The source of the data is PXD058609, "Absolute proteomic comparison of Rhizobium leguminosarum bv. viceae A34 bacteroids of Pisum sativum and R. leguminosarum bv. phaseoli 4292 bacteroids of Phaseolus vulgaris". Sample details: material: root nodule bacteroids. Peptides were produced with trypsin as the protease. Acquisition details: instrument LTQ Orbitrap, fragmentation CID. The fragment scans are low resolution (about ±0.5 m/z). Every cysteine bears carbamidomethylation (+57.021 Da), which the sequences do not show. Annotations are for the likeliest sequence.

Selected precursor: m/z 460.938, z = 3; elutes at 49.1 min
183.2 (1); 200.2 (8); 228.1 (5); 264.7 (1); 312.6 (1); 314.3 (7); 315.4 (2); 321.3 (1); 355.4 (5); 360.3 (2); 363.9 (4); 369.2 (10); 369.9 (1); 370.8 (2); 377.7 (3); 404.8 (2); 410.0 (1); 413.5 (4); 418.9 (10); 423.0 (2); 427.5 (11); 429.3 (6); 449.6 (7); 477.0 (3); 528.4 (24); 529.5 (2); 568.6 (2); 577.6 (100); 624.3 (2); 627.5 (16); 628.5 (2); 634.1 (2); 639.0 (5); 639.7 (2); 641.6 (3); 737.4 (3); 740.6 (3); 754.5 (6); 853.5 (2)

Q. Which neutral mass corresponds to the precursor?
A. That works out to 1379.792 Da: (m/z − 1.00728) × 3.

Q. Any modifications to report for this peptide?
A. Nope.

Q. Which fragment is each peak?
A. b2 at 228.1, y6 2+ at 314.3, y7 2+ at 370.8, b7 2+ at 377.7, b8 2+ at 427.5, y4 at 429.3, b9 2+ at 477.0, y5 at 528.4, y5 isotope at 529.5, y11 2+ at 577.6, y6 at 627.5, y6 isotope at 628.5, y12 2+ at 634.1, b6 at 641.6, y7 at 740.6, b7 at 754.5

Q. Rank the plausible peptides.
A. NLGREALVVNPAK
Confidence: high
Could also be: none close